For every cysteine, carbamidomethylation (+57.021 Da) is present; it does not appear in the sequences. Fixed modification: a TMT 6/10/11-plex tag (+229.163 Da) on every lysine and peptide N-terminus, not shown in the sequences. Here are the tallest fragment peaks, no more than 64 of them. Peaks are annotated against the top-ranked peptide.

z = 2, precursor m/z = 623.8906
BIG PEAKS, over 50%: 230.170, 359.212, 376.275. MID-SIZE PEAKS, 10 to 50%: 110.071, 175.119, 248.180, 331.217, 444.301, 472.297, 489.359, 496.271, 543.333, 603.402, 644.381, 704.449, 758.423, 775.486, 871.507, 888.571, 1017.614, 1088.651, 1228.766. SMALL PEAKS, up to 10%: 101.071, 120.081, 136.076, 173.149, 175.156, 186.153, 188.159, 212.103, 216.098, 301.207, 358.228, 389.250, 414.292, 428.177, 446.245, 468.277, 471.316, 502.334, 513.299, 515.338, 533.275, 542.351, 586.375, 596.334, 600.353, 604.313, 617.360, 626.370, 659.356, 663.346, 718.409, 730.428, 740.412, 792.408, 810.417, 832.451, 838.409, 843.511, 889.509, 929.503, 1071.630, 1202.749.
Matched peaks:
y1 376.275
y2 489.359
y3 603.402
y4 704.449
y5 775.486
y6 888.571
b1 359.212
b2 472.297
b3 543.333
b4 644.381
b5 758.423
b6 871.507
y3-NH3 586.375
b4-H2O 626.370
b5-H2O 740.412
a1 331.217
a2 444.301
a3 515.338
a5 730.428
a6 843.511
int TN 216.098
cleaved tag 230.170
Hits: {"EIATNIK": "secure"}
Modified residues: only the fixed ones
Elemental formula: C50[13C]8H101N11[15N]2O16
Mass error: -2.6 ppm
Matched intensity: 70%
Cleavages seen: 6 of 6
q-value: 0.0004
Precursor neutral mass: 1245.767 Da
Order taken from the database: none

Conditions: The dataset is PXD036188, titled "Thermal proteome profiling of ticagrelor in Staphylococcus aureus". The sample was taken from Staphylococcus aureus. Experimental condition: tmt mix: ticagrelor doses and temperatures (2D thermal proteome profiling). The digesting enzyme was trypsin. Acquisition was done on Q Exactive.